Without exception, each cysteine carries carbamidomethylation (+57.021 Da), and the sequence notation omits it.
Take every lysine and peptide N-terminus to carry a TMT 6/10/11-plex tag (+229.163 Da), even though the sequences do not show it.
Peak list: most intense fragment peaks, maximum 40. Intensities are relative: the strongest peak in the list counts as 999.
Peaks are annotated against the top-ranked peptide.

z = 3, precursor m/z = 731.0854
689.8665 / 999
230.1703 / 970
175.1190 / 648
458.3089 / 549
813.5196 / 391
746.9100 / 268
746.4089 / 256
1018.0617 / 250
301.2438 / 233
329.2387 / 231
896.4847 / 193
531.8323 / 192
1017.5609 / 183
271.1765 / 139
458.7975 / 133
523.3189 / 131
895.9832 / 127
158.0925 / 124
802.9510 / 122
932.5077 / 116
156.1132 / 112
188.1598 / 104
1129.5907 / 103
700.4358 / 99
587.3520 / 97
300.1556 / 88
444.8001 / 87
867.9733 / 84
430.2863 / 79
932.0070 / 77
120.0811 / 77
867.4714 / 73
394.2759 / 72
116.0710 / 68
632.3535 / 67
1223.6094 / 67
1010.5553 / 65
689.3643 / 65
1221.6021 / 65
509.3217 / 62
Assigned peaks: 175.1190 -> y1; 458.3089 -> y4; 587.3520 -> y5; 700.4358 -> y6; 813.5196 -> y7; 932.0070 -> y13²⁺; 329.2387 -> b1; 430.2863 -> b2; 394.2759 -> b3²⁺; 458.7975 -> b4²⁺; 523.3189 -> b5²⁺; 632.3535 -> b6²⁺; 689.8665 -> b7²⁺; 746.4089 -> b8²⁺; 802.9510 -> b9²⁺; 867.4714 -> b10²⁺; 895.9832 -> b11²⁺; 158.0925 -> y1-NH3; 271.1765 -> y2-NH3; 1129.5907 -> y9-NH3; 301.2438 -> a1; 300.1556 -> IEG internal; 230.1703 -> tag ion; 746.9100 -> b8²⁺+i; 867.9733 -> b10²⁺+i; 896.4847 -> b11²⁺+i; 932.5077 -> y13²⁺+i
Possible identities:
1. VTKEEW[Dioxidation]DIIEGLIR (90%)
PTMs: dioxidation on W6
Calculated mass: 2190.2302 Da
Mass error: +1.9 ppm
Bond coverage: 12 of 13
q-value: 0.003
Source protein: 2,4-dienoyl-CoA reductase [(3E)-enoyl-CoA-producing], mitochondrial (Decr1, Q9CQ62)
Residues: 317-330
Protein's organism: Mus musculus

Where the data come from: Organism: Mus musculus. For digestion, trypsin was used. Instrument: Q Exactive (fragmentation by HCD).